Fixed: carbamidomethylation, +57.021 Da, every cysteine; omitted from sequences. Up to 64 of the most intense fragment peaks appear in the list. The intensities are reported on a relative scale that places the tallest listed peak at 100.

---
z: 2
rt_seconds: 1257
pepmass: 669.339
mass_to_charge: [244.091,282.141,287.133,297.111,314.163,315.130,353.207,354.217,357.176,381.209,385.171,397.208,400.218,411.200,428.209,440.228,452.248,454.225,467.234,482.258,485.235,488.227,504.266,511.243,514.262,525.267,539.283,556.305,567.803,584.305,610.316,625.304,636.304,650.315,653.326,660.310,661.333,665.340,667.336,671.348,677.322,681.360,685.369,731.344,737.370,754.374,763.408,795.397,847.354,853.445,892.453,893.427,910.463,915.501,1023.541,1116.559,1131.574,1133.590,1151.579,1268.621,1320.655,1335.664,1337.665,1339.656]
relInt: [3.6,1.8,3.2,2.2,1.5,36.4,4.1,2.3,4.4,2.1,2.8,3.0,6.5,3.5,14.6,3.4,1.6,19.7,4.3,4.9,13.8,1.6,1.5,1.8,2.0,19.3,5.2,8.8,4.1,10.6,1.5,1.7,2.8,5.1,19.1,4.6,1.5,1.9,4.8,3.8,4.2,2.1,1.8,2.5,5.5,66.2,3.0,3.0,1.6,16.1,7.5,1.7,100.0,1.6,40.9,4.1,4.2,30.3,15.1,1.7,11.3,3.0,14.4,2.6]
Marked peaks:
397.208 → y3 +YSK
454.225 → y4 +G
525.267 → y5 +A
653.326 → y6 +Q
754.374 → y7 +T
853.445 → y8 +V
910.463 → y9 +G
1023.541 → y10 +L
315.130 → b3 +ADQ
485.235 → b5 +LG
584.305 → b6 +V
636.304 → y6-NH3
892.453 → y9-H2O
1133.590 → y11-H2O
625.304 → y12-NH3++
667.336 → b7-H2O
795.397 → b8-H2O
287.133 → a3
556.305 → a6
1337.665 → precursor
244.091 → internal-DQ
357.176 → internal-DQL
400.218 → internal-VTQA
Best match: ADQLGVTQAGYSK, 99%
PTMs: none | Monoisotopic mass: 1336.6623 Da | Cleavages seen: 8 of 12 | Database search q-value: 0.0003 | Cleavage: one end was not made by the enzyme

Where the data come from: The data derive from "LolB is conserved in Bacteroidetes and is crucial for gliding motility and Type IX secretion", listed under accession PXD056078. The sample originates from Flavobacterium johnsoniae. Protein digestion was performed with trypsin. Recorded on timsTOF Pro.